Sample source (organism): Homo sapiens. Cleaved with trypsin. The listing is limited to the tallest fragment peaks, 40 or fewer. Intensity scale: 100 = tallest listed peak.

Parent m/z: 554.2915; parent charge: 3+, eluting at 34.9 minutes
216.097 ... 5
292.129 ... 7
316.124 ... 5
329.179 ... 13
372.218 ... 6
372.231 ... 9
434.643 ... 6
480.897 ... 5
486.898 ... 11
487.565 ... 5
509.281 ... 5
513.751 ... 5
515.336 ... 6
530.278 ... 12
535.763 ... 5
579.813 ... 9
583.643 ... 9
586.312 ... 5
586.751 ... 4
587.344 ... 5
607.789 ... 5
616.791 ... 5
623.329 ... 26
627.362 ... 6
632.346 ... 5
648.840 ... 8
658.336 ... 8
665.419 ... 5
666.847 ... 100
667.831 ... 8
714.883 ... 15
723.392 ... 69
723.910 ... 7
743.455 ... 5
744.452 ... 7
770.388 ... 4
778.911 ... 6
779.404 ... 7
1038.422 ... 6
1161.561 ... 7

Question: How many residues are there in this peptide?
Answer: A total of 15 residues.

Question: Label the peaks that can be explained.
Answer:
m/z 515.336: y4+
m/z 743.455: y6+ +VE
m/z 372.231: y6++
m/z 530.278: y9++ +NSD
m/z 579.813: y10++ +V
m/z 623.329: y11++ +S
m/z 666.847: y12++ +S
m/z 723.392: y13++ +I
m/z 216.097: b2+ +SQ
m/z 329.179: b3+ +I
m/z 627.362: y5-NH3+
m/z 658.336: y12-NH3++
m/z 714.883: y13-NH3++
m/z 778.911: y14-NH3++

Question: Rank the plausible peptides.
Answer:
- SQISSVNSDVEALRR (high)

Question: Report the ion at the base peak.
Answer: Peak at m/z 666.847, assigned y12++: the last 12 residues (SSVNSDVEALRR), charge 2+.

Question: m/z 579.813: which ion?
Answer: Ion: y10++. m/z: 579.813. Corresponds to the last 10 residues (VNSDVEALRR), charge 2+.